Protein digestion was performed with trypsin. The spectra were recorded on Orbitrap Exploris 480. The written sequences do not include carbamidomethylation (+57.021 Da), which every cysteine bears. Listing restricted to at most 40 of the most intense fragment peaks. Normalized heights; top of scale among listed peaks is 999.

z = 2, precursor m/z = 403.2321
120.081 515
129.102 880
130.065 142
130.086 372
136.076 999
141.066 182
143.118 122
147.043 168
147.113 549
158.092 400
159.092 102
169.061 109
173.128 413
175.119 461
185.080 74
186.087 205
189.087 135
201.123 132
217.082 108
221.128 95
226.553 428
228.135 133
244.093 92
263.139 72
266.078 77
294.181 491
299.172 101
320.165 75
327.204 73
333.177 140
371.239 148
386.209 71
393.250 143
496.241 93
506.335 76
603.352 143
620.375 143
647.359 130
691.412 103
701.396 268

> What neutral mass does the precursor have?
804.450 Da, calculated as (m/z − 1.00728) × 2.

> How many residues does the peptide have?
It has 7 residues.

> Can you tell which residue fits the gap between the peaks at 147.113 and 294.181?
A gap of 147.068 fits phenylalanine (F), residue mass 147.068.

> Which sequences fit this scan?
NANLVFK
Probability: 99%

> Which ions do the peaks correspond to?
129.10 → y1-H2O
147.11 → y1
120.08 → imm. F
294.18 → y2
158.09 → a2
130.09 → y1-NH3
186.09 → b2
393.25 → y3
620.38 → y5
603.35 → y5-NH3
169.06 → b2-NH3
691.41 → y6
299.17 → int ANL
506.34 → y4
327.20 → int NLV

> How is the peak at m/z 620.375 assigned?
m/z 620.375, ion y5, the last 5 residues (NLVFK), charge 1+.

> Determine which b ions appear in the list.
b2.